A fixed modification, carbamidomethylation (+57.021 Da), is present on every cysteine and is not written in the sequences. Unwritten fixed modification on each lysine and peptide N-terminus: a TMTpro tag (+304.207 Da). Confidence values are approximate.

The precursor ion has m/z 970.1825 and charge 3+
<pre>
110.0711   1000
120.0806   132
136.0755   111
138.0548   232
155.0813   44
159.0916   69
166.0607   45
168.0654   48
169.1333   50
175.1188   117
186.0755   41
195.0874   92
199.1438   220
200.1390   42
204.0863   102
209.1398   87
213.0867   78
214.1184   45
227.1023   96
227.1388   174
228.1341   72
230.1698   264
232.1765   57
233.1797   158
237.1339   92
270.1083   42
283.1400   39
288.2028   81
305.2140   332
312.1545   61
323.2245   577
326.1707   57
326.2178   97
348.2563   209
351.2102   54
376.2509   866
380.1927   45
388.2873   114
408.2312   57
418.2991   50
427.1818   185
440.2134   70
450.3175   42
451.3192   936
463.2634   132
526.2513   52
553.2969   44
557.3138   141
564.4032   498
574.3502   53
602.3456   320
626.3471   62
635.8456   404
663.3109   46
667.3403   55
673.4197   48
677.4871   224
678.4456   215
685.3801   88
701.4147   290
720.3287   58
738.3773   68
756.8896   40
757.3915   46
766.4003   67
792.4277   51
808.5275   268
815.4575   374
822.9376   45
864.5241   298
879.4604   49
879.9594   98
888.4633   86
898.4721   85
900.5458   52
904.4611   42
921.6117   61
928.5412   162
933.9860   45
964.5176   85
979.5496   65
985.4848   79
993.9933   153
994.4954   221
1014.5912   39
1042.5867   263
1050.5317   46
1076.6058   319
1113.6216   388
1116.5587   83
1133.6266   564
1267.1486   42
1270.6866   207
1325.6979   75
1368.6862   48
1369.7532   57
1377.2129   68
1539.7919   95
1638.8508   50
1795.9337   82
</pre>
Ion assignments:
451.3192	y1 +K
564.4032	y2 +L
678.4456	y3 +N
864.5241	y4 +W
979.5496	y5 +D
1076.6058	y6 +P
1133.6266	y7 +G
1270.6866	y8 +H
635.8456	y8++
1369.7532	y9 +V
685.3801	y9++
792.4277	y11++ +VD
1795.9337	y13 +PD
898.4721	y13++
933.9860	y14++ +A
1267.1486	y20++
376.2509	b1 +A
602.3456	b3 +PE
701.4147	b4 +V
815.4575	b5 +N
928.5412	b6 +L
1042.5867	b7 +N
1113.6216	b8 +A
1325.6979	b10 +PD
1539.7919	b12 +VD
1638.8508	b13 +V
888.4633	b14++ +H
879.4604	b14-H2O++
879.9594	b14-NH3++
348.2563	a1
574.3502	a3
673.4197	a4
900.5458	a6
1014.5912	a7
964.5176	parent-NH3+++
155.0813	int(GP)
195.0874	int(HG)
200.1390	int(NL-CO)
209.1398	int(VH-CO)
213.0867	int(PD)
214.1184	int(VN)
227.1023	int(PE)
228.1341	int(NL)
237.1339	int(VH)
270.1083	int(GPD)
283.1400	int(NAP)
312.1545	int(PDV)
326.1707	int(PEV)
427.1818	int(PDVD)
440.2134	int(PEVN)
526.2513	int(PDVDV)
553.2969	int(PEVNL)
663.3109	int(PDVDVH)
667.3403	int(PEVNLN)
110.0711	imm H
159.0916	imm W
305.2140	whole tag
First choice: APEVNLNAPDVDVHGPDWNLK [99%]
Modified residues: only the fixed ones
Chemical formula: C118[13C]14H204N30[15N]4O39
Theoretical neutral mass: 2907.5376 Da
Explained intensity: 68%
Bond coverage: 17 of 20
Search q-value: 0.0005
Source protein: Neuroblast differentiation-associated protein AHNAK (AHNAK, Q09666)
Taxon: Homo sapiens
Measured neutral mass: 2907.526 Da

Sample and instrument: The sample comes from Homo sapiens. Enzymatic digestion was performed using trypsin. Instrument and fragmentation method: Orbitrap Exploris 480, HCD.